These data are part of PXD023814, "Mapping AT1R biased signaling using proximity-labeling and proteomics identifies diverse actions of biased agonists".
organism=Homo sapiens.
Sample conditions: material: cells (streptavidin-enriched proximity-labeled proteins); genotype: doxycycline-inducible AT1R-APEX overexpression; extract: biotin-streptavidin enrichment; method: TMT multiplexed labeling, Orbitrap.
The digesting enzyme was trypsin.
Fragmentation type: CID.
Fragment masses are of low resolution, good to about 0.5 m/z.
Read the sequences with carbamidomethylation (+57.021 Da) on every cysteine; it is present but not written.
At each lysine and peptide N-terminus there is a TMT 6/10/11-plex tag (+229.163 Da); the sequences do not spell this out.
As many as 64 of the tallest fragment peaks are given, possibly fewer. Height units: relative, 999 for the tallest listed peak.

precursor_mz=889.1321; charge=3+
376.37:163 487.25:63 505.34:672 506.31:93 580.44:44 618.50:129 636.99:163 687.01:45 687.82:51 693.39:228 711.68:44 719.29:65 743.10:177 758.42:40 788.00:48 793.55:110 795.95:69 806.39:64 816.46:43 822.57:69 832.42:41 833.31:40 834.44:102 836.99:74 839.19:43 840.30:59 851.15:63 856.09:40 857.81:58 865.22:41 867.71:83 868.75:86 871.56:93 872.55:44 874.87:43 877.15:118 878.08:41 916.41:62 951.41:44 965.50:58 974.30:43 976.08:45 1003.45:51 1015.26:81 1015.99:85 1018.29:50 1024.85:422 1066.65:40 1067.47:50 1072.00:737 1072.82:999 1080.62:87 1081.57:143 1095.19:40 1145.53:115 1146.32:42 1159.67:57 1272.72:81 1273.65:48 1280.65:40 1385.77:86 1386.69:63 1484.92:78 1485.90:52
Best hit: IGLGCGEGGEIIVTDMDTIEK [very high]
Formula: C108[13C]8H195N25[15N]2O39S2
Precursor mass error: -0.4 ppm
Explained intensity: 54%
Bond coverage: 10 of 20
Organism: Homo sapiens
Precursor neutral mass: 2664.374 Da
Peak annotations:
- 376.37: y1
- 505.34: y2
- 618.50: y3
- 834.44: y5
- 1080.62: y7
- 1280.65: y9
- 1159.67: b10
- 580.44: b10++
- 1272.72: b11
- 636.99: b11++
- 1385.77: b12
- 693.39: b12++
- 1484.92: b13
- 743.10: b13++
- 793.55: b14++
- 851.15: b15++
- 1024.85: b18++
- 1145.53: b20++
- 816.46: y5-H2O
- 1072.00: b19-H2O++
- 506.31: y2 isotope
- 1273.65: b11 isotope
- 1386.69: b12 isotope
- 1485.90: b13 isotope